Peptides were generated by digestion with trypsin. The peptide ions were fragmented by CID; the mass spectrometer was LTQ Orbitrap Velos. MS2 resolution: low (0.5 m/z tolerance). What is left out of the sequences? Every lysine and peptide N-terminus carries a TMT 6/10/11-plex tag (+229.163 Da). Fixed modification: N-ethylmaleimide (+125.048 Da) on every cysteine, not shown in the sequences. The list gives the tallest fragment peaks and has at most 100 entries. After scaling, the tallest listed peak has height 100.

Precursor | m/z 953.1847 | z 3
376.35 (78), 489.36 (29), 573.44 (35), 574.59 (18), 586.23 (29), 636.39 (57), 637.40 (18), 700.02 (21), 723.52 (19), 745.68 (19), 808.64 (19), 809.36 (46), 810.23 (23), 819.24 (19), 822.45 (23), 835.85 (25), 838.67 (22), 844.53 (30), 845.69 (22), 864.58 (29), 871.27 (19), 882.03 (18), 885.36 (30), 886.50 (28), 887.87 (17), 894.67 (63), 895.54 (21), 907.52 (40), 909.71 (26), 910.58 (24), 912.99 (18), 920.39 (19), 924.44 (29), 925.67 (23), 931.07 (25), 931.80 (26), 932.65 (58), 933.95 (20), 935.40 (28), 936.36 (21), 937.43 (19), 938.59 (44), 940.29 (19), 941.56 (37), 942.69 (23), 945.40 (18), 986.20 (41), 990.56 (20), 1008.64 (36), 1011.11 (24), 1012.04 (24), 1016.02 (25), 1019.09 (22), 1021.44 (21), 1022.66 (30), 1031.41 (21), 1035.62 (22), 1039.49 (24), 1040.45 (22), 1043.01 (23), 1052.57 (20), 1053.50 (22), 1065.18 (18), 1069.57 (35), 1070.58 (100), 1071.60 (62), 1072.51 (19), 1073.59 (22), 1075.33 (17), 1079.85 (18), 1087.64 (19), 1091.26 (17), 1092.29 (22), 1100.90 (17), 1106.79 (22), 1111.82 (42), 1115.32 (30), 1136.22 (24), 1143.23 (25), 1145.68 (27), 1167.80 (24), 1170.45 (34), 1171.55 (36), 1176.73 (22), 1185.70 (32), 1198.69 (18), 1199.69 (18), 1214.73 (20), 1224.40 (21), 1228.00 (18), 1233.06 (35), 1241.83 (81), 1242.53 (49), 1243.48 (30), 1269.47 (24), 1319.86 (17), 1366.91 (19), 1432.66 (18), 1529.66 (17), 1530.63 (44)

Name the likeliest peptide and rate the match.
VMIPLSSIPTYNAAMDSNSFLK, high

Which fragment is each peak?
y1	376.35
y2	489.36
b3	573.44
y3	636.39
y3 13C	637.40
y4	723.52
b13++	809.36
b14++	844.53
y14++	894.67
y6	924.44
b17++	1011.11
y7	1039.49
b8-H2O	1052.57
b8	1070.58
b8 13C	1071.60
b19++	1111.82
y19++	1143.23
b9	1167.80
y8	1170.45
b21++ or y9	1241.83

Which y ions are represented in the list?
y1, y2, y3, y4, y6, y7, y8, y14 and y19.

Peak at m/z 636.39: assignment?
You are looking at y3 at m/z 636.39, which corresponds to the last 3 residues (FLK), charge 1+.

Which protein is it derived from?
Zinc fingers and homeoboxes protein 3 (Zhx3, Q8C0Q2), residues 295 to 316.

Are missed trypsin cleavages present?
Missed sites: 0.